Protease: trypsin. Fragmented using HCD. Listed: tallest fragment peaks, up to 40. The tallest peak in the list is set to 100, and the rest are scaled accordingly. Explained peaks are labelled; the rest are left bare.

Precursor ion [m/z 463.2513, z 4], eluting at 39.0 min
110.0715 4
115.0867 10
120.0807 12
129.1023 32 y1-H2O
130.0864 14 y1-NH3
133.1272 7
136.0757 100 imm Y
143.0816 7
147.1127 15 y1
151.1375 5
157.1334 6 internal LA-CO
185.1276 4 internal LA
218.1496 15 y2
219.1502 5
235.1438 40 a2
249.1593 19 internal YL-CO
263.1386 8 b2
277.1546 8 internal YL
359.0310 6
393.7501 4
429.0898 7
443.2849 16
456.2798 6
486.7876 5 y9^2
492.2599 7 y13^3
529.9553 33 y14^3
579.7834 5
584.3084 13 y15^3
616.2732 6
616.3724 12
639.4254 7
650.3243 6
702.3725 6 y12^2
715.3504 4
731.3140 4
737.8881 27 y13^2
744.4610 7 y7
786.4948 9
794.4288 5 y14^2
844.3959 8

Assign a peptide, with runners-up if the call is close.
VYLAC(+57.02)RDVEKGELVAK
Confidence: 99%
Could also be: nothing close

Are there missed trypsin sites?
n = 2; after R6 and K10.